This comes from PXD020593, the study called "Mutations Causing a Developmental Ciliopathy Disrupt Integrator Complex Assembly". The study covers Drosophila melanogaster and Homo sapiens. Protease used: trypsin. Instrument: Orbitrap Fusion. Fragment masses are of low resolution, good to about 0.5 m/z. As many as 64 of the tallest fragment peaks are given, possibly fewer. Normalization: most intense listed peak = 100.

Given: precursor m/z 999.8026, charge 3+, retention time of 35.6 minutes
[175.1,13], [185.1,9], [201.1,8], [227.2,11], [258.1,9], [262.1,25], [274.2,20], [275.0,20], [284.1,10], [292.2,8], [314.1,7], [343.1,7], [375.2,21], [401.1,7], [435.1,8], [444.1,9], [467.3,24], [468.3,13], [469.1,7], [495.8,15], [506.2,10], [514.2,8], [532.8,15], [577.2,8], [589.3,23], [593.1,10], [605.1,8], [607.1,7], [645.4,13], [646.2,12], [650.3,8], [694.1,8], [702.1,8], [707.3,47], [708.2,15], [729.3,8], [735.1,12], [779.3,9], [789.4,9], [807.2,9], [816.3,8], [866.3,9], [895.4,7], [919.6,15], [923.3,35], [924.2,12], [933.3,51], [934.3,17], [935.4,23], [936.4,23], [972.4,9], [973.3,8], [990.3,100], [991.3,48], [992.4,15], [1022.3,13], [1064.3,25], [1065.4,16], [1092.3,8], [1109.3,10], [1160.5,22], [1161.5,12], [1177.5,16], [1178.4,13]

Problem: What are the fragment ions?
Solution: y1 = 175.1, y2 = 262.1, y3 = 375.2, y4 = 506.2, y5 = 593.1, y6 = 650.3, y7 = 707.3, y9 = 933.3, y9^2 = 467.3, y10 = 990.3, y10^2 = 495.8, y12 = 1160.5, b2 = 185.1, b3 = 284.1, b4 = 444.1, b5 = 607.1, b6 = 694.1, b7 = 807.2, b8 = 935.4, b9 = 1064.3, b10 = 1177.5, b15^2 = 919.6, y10-H2O = 972.4, y7 M+1 = 708.2, y9 M+1 = 934.3, y10 M+1 = 991.3, b9 M+1 = 1065.4, y12 M+1 = 1161.5, b10 M+1 = 1178.4

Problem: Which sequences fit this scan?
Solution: SPVC[Carbamidomethyl]YSLQELLLC[Carbamidomethyl]NC[Carbamidomethyl]GLGPEGGSMLSR [0.99]

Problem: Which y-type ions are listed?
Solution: y1, y2, y3, y4, y5, y6, y7, y9, y10 and y12.

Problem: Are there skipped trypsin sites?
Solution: None.